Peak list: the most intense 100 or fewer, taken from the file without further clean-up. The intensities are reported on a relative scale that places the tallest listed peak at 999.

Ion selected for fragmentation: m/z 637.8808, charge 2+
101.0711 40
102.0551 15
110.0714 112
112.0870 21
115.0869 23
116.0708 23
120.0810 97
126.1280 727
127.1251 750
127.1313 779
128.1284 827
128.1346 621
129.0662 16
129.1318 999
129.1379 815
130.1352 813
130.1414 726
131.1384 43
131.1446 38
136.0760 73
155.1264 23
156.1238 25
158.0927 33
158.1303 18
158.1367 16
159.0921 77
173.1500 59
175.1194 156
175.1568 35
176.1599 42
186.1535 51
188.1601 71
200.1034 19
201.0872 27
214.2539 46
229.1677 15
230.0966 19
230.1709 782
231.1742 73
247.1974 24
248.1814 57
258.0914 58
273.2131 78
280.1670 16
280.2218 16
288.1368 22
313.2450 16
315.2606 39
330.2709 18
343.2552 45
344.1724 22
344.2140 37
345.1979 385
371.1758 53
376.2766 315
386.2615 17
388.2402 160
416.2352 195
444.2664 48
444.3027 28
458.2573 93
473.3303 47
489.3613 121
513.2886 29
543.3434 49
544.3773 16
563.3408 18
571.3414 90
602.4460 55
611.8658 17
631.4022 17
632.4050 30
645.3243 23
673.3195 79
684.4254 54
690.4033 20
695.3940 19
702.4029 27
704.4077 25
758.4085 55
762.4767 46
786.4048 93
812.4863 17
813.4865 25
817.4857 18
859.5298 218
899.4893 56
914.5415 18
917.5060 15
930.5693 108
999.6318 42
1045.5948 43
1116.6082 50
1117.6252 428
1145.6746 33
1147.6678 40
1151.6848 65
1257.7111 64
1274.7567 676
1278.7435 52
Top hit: (+229.16)-DAPC(+57.02)LLK(+229.16) (confidence 0.99)
PTMs: a TMT 6/10/11-plex tag on the N-terminus, carbamidomethylation on C4 and a TMT 6/10/11-plex tag on K7 | Calculated monoisotopic mass: 1273.7470 Da | Intensity explained: 77% | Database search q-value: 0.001 | Source protein: Protein OS-9 (OS9, Q13438) | Taxon: Homo sapiens | Neutral mass: 1273.747 Da
Fragment matches:
126.1280 → reporter
127.1251 → reporter
127.1313 → reporter
128.1284 → reporter
128.1346 → reporter
129.1318 → reporter
129.1379 → reporter
130.1352 → reporter
130.1414 → reporter
131.1384 → reporter
131.1446 → reporter
230.1709 → cleaved tag
231.1742 → cleaved tag 13C
345.1979 → b1
371.1758 → int(PC(+57.02)L)
376.2766 → y1
388.2402 → a2
416.2352 → b2
489.3613 → y2
513.2886 → b3
602.4460 → y3
645.3243 → a4
673.3195 → b4
758.4085 → a5
762.4767 → y4
786.4048 → b5
859.5298 → y5
899.4893 → b6
930.5693 → y6
1274.7567 → precursor

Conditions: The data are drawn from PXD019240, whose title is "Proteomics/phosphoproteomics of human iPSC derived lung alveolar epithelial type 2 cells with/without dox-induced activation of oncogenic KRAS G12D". Taxonomy: Homo sapiens. Conditions of this sample: strain: iPSC line with NKX2-1 GFP and SFTPC tdTomato reporters; material: iPSC-derived alveolar epithelial type 2 cells; genotype: doxycycline-inducible KRAS G12D in AAVS1; extract: whole proteome; tmt mix: doxycycline vs vehicle. Digestion: trypsin. Run on Q Exactive HF-X. The peak lists were processed by MaxQuant, which moves fragments of known charge to their 1+ m/z.